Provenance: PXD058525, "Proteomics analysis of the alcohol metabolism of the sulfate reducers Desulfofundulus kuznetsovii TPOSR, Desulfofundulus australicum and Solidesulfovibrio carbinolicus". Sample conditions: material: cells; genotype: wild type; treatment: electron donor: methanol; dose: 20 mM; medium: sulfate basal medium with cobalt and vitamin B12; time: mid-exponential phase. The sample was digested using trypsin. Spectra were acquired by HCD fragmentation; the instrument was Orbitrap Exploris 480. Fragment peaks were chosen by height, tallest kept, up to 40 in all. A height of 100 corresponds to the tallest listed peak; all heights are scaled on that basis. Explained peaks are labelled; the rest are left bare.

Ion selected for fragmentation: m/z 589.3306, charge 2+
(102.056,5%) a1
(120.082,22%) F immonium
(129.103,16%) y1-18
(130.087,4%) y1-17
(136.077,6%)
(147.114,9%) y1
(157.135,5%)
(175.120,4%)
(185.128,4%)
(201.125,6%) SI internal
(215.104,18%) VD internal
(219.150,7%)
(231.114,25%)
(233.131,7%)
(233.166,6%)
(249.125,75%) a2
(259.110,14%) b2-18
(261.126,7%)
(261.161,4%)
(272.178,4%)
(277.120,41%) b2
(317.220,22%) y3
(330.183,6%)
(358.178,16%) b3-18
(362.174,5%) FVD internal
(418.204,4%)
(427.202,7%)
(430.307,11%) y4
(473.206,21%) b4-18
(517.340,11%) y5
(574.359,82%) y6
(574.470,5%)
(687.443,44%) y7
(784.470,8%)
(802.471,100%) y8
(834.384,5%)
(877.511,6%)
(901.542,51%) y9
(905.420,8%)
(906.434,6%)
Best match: EFVDLGSIGLK (prob. 0.99)
PTMs: none; Calculated mass: 1176.6390 Da; Precursor error: +6.5 ppm; Explained intensity: 81%; Bond coverage: 8 of 10; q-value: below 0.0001; Observed mass: 1176.647 Da; Residues whose order the peaks leave open: E1-F2, G9-L10